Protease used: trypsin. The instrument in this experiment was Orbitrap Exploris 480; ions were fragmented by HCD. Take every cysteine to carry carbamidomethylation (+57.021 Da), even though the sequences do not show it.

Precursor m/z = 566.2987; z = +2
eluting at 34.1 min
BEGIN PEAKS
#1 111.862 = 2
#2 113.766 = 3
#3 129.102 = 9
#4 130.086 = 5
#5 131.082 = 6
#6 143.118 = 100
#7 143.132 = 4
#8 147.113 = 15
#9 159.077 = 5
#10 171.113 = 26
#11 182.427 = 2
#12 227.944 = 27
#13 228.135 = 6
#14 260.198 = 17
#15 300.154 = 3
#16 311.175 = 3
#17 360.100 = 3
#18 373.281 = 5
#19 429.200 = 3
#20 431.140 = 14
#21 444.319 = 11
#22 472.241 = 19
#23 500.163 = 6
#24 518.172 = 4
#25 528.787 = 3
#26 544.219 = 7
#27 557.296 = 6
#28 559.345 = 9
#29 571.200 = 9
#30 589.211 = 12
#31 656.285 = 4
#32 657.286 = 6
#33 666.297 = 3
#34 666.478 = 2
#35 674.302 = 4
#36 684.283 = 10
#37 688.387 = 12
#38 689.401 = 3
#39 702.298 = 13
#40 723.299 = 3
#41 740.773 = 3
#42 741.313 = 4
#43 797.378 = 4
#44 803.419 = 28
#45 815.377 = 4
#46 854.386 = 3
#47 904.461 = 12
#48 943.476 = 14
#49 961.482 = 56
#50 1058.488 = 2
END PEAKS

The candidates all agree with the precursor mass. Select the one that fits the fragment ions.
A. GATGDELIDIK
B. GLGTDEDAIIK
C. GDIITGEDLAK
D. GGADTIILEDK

Option B: GLGTDEDAIIK.

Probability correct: 0.99
Assigned peaks: a2 at 143.118; y9 at 961.482; y7 at 803.419; b2 at 171.113; y9-H2O^2 at 472.241; y2 at 260.198; y1 at 147.113; internal DEDA at 431.140; y9-H2O at 943.476; y6 at 688.387; y8 at 904.461; y4 at 444.319; y1-H2O at 129.102; y5 at 559.345; b3 at 228.135; internal GT-CO at 131.082; prec-H2O^2 at 557.296; y3 at 373.281; internal GT at 159.077; y1-NH3 at 130.086; b8-H2O at 741.313; y10-H2O^2 at 528.787; internal DAI at 300.154; internal EDAI at 429.200; b9-H2O at 854.386; b4-H2O at 311.175